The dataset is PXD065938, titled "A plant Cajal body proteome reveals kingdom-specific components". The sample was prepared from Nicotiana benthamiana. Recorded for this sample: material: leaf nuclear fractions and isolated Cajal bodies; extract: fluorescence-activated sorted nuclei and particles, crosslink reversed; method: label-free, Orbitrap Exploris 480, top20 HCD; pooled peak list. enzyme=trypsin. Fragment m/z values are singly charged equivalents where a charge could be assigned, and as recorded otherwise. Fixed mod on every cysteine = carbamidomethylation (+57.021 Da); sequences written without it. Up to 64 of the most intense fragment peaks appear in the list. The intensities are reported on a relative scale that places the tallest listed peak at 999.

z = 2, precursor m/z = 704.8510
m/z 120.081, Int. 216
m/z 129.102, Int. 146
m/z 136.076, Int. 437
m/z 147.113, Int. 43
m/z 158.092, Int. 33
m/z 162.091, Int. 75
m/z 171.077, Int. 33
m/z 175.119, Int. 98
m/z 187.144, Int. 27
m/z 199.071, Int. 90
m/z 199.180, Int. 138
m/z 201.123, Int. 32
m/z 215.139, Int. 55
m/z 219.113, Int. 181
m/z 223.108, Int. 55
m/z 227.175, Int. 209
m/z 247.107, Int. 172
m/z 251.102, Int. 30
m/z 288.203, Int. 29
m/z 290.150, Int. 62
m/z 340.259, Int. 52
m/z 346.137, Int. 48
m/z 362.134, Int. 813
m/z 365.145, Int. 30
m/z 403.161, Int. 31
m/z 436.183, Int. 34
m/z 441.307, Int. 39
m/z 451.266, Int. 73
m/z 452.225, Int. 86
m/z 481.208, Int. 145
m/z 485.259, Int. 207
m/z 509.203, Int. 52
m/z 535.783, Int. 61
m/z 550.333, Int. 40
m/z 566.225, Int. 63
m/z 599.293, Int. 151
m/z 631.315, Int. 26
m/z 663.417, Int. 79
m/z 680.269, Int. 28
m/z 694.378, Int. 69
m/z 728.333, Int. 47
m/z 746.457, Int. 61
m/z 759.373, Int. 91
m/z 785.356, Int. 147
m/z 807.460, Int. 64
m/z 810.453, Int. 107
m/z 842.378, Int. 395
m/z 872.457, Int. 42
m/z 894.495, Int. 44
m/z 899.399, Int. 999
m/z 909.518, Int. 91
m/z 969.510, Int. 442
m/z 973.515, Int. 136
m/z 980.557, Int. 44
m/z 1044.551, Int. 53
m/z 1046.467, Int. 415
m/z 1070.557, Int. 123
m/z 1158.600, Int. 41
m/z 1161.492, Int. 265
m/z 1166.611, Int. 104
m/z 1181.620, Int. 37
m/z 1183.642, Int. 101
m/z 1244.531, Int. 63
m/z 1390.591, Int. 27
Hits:
1. YSNAYM[+15.9949]LVYIR: 99%
Mass error: +1.3 ppm
Bonds covered: 9 of 10
Residues whose order the peaks leave open: Y1-S2
Interpreted peaks: 136.076 (imm Y), 158.092 (y1-NH3), 175.119 (y1), 223.108 (a2), 251.102 (b2), 288.203 (y2), 365.145 (b3), 436.183 (b4), 451.266 (y3), 550.333 (y4), 663.417 (y5), 746.457 (y6-CH4SO), 810.453 (y6), 909.518 (y7-CH4SO), 973.515 (y7), 980.557 (y8-CH4SO), 1044.551 (y8), 1158.600 (y9)